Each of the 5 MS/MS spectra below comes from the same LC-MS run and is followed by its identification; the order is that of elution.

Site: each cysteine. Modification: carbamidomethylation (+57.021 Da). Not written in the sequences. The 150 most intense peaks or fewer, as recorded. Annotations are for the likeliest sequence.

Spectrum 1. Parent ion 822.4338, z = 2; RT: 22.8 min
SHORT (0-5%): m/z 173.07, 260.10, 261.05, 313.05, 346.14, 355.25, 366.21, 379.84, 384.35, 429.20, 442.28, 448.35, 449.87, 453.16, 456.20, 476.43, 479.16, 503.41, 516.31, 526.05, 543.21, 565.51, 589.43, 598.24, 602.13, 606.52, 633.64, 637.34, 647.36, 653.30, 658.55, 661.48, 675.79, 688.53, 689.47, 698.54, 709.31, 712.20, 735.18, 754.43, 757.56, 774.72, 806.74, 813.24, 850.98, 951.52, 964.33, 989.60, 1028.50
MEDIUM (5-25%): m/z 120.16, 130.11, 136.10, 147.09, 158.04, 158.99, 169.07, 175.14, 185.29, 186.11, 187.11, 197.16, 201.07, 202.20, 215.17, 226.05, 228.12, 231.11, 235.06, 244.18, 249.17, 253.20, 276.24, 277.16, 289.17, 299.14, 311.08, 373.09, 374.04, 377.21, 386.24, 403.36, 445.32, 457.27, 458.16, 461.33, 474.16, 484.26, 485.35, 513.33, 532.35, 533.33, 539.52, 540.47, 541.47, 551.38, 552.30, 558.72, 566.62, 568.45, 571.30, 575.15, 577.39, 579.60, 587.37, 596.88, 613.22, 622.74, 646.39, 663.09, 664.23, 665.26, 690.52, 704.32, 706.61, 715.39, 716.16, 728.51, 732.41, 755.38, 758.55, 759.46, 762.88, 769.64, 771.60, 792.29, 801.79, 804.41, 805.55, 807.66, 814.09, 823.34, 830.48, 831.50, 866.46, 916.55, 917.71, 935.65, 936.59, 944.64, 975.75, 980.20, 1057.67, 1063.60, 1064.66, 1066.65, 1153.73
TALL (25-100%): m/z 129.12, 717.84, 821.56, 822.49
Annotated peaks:
147.09,y(1)
403.36,y(3)
646.39,y(5)
759.46,y(6)
830.48,y(7)
944.64,y(8)
1057.67,y(9)
215.17,b(2)
458.16,b(4)
587.37,b(5)
129.12,y(1)-H2O
197.16,b(2)-H2O
Sequence: LTNEEINAIENQKK
Reliability: high
Mods: none
Monoisotopic mass: 1642.8526 Da
Explained intensity: 9%
Cleavages seen: 9 of 13
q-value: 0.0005

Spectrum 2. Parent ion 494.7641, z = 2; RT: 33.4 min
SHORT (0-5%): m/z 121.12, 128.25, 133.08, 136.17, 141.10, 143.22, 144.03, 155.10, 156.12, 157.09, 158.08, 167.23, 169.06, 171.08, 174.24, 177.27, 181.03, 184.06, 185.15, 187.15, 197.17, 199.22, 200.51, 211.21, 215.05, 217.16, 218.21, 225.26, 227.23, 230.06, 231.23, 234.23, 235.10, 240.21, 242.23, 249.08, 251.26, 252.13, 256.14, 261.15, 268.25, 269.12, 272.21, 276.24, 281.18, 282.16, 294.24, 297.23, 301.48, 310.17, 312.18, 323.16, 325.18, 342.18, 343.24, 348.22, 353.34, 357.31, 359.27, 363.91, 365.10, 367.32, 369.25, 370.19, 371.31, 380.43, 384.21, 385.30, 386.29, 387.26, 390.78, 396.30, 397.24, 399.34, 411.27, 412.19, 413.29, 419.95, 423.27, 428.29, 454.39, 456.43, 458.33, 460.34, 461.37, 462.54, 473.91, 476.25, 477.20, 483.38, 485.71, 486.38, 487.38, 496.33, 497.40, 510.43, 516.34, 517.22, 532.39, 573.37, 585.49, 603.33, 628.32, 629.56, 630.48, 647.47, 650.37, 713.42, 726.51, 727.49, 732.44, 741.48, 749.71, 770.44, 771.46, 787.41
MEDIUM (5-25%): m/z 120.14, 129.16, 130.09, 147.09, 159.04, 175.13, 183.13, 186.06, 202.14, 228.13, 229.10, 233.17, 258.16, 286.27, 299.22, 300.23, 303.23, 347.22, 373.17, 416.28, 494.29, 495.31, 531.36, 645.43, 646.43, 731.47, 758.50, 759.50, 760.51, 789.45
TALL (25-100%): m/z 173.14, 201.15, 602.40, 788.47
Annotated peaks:
175.13,y(1)
303.23,y(2)
416.28,y(3)
602.40,y(4)
731.47,y(5)
788.47,y(6)
201.15,b(2)
258.16,b(3)
770.44,y(6)-H2O
771.46,y(6)-NH3
183.13,b(2)-H2O
240.21,b(3)-H2O
173.14,a(2)
159.04,immonium W
603.33,y(4) iso1
732.44,y(5) iso1
789.45,y(6) iso1
Sequence: SLGEWLQR
Reliability: very high
Mods: none
Monoisotopic mass: 987.5138 Da
Explained intensity: 47%
Cleavages seen: 6 of 7
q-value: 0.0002

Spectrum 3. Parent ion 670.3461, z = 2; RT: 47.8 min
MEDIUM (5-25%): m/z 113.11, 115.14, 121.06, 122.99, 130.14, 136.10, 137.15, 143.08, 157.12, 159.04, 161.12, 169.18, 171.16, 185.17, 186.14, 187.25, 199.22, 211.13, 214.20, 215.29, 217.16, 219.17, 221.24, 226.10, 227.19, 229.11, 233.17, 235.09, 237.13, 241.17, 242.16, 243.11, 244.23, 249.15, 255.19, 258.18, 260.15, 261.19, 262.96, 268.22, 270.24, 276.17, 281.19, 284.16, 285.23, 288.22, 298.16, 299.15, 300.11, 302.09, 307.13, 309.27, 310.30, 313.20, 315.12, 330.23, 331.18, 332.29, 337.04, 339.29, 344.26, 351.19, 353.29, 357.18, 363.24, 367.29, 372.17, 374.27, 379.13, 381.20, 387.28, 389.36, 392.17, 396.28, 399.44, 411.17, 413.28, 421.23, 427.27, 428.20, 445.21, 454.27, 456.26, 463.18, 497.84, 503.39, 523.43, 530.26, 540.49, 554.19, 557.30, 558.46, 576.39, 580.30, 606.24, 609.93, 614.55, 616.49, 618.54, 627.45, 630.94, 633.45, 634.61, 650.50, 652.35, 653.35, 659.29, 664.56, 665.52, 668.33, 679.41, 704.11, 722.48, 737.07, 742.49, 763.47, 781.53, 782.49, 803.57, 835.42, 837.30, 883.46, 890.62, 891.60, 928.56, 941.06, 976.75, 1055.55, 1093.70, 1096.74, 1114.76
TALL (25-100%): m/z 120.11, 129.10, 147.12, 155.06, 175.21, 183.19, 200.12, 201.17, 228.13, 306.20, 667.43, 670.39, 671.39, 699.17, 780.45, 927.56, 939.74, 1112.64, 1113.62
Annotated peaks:
175.21,y(1)
306.20,y(2)
421.23,y(3)
667.43,y(5)
780.45,y(6)
927.56,y(7)
1055.55,y(8)
1112.64,y(9)
228.13,b(2)
285.23,b(3)
413.28,b(4)
288.22,y(2)-H2O
211.13,b(2)-NH3
268.22,b(3)-NH3
396.28,b(4)-NH3
200.12,a(2)
120.11,immonium F
668.33,y(5) iso1
781.53,y(6) iso1
928.56,y(7) iso1
1113.62,y(9) iso1
Sequence: NLGQFIFVDMR
Reliability: very high
Mods: none
Monoisotopic mass: 1338.6754 Da
Explained intensity: 31%
Cleavages seen: 8 of 10
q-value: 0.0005

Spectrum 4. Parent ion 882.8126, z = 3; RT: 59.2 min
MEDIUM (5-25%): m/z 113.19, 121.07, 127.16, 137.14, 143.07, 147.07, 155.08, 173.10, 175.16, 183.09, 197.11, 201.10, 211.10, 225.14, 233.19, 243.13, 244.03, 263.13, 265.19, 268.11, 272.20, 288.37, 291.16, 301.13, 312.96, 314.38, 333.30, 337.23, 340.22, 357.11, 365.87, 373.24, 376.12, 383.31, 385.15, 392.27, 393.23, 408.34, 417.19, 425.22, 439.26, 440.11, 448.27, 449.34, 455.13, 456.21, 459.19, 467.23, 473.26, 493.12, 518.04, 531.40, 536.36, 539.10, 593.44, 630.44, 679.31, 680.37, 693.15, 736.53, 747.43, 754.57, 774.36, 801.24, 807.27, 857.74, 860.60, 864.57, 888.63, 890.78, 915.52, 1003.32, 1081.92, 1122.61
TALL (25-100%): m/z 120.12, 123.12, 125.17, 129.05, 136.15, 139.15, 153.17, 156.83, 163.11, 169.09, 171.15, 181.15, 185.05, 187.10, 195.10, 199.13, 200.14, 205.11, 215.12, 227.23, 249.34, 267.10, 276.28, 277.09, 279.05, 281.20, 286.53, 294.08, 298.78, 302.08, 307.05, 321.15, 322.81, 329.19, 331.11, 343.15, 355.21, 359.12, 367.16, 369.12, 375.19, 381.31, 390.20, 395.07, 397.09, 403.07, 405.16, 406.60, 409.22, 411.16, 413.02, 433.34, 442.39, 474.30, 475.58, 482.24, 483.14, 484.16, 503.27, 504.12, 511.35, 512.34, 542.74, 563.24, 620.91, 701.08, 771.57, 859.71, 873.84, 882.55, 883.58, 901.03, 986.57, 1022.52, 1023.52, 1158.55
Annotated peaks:
147.07,y(1)
276.28,y(2)
1023.52,y(8)
1122.61,y(9)
277.09,b(2)
390.20,b(3)
503.27,b(4)
986.57,b(9)
136.15,immonium Y
Sequence: YILIPTGEVPLTNLVYDQIIDEK
Reliability: high
Mods: none
Monoisotopic mass: 2645.4204 Da
Explained intensity: 9%
Cleavages seen: 8 of 22
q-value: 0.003

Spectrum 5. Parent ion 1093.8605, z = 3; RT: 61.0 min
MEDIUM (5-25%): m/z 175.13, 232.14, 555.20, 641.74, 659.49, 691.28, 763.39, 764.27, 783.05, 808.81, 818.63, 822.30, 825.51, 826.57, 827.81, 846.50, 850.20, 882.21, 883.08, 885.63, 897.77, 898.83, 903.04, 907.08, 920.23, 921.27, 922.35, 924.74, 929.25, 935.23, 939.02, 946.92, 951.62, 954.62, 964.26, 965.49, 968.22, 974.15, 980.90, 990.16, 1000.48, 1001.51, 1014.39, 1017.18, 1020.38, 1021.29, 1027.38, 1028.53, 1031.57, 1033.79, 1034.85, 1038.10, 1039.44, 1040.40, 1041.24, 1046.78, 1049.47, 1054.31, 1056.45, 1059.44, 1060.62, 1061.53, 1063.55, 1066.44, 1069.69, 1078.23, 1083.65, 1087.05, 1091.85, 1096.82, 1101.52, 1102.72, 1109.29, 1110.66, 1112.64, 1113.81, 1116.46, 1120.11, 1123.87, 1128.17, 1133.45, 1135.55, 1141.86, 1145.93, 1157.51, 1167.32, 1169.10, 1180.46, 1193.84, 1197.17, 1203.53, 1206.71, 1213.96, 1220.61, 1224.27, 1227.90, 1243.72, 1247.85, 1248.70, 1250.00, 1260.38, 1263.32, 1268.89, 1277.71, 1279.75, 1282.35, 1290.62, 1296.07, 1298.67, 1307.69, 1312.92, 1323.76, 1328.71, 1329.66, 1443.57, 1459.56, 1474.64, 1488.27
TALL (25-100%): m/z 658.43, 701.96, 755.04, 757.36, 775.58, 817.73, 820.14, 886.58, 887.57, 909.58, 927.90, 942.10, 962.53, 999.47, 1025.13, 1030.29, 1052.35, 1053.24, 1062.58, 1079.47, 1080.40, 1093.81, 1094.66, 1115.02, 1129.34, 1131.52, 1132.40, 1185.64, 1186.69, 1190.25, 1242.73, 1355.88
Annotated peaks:
175.13,y(1)
232.14,y(2)
658.43,y(6)
757.36,y(7)
886.58,y(8)
999.47,y(9)
1185.64,y(11)
1242.73,y(12)
1355.88,y(13)
939.02,y(18)(2+)
1052.35,y(20)(2+)
691.28,b(6)
1079.47,b(9)
927.90,b(16)(2+)
1061.53,b(9)-H2O
1132.40,b(21)-H2O(2+)
659.49,y(6) iso1
887.57,y(8) iso1
1000.48,y(9) iso1
1080.40,b(9) iso1
1186.69,y(11) iso1
1243.72,y(12) iso1
Sequence: EGNNLYCEVPINFTMAALGGEIEVPTLDGR
Reliability: high
Mods: only the fixed ones
Monoisotopic mass: 3278.5588 Da
Explained intensity: 24%
Cleavages seen: 14 of 29
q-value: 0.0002

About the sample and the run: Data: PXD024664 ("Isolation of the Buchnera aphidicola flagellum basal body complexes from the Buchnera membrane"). Sample source (organism): Buchnera aphidicola str. APS (Acyrthosiphon pisum). Sample conditions: strain: APS (symbiont of Acyrthosiphon pisum); material: Buchnera cells isolated from pea aphids; host: Acyrthosiphon pisum line LSR1, 4th instar. Proteolysis: trypsin. Data were collected on Orbitrap Fusion. Low-resolution MS/MS; allow 0.5 m/z on fragment masses.